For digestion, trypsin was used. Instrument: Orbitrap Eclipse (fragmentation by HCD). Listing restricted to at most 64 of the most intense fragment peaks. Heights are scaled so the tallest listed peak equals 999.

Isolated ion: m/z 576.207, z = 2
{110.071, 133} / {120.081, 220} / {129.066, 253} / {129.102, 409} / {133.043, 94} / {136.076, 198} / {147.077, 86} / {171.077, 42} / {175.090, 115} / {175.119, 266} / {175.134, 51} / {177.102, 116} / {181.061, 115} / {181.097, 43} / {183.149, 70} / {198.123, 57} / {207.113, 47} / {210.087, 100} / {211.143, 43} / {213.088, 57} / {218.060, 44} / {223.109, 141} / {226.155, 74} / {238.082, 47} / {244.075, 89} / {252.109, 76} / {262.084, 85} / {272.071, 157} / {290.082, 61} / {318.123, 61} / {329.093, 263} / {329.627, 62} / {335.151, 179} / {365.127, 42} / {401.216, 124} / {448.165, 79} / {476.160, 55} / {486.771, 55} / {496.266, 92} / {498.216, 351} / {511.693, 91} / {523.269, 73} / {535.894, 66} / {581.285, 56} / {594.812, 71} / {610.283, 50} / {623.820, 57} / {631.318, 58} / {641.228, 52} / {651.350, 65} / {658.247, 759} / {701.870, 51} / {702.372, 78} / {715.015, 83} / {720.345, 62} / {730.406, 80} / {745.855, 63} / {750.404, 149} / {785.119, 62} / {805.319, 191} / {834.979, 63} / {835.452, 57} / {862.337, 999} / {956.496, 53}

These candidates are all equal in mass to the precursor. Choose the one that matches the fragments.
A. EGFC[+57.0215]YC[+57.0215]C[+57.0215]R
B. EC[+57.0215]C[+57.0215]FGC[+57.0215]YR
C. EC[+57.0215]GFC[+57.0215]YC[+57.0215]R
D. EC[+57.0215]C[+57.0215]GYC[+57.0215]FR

The answer is C.

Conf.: 0.99
Ions assigned: {"imm F": 120.081, "imm C(cam)": 133.043, "imm Y": 136.076, "y1": 175.119, "internal C[+57.0215]G": 218.060, "a2": 262.084, "b2-H2O": 272.071, "b2": 290.082, "y2-NH3": 318.123, "b3-H2O": 329.093, "y4++": 329.627, "y2": 335.151, "internal C[+57.0215]GF": 365.127, "b4-H2O": 476.160, "y3": 498.216, "y7++": 511.693, "y4-NH3": 641.228, "y4": 658.247, "y5": 805.319, "y6": 862.337}